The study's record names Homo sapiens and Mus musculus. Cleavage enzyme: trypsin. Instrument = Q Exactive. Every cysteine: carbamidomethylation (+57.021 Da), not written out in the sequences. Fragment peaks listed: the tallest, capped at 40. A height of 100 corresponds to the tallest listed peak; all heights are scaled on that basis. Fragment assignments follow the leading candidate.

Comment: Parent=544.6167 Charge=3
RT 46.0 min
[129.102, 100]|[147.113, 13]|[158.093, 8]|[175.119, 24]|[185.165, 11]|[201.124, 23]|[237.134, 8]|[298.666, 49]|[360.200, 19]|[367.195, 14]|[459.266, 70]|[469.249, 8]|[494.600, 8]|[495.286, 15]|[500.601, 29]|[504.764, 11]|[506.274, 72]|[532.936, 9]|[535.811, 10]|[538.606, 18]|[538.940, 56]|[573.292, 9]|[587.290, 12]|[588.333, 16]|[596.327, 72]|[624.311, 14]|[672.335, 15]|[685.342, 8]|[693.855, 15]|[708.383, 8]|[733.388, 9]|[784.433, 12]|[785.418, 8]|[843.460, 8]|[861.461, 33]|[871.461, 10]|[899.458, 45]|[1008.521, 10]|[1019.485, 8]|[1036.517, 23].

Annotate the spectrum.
{"158.093": "y1-NH3+", "175.119": "y1+", "201.124": "a2+", "237.134": "int. HV", "298.666": "y5++", "360.200": "y3+", "367.195": "y6++", "459.266": "y4+", "506.274": "y13+++", "538.606": "parent-H2O+++", "538.940": "parent-NH3+++", "587.290": "b10++", "596.327": "y5+", "624.311": "y11++", "672.335": "b6+", "685.342": "b12-NH3++", "693.855": "b12++", "733.388": "y6+", "785.418": "b7+", "871.461": "a8+", "899.458": "b8+", "1008.521": "a9+", "1019.485": "b9-NH3+", "1036.517": "b9+"}

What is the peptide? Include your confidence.
DIRGETLNHHVNAR
How sure: 99%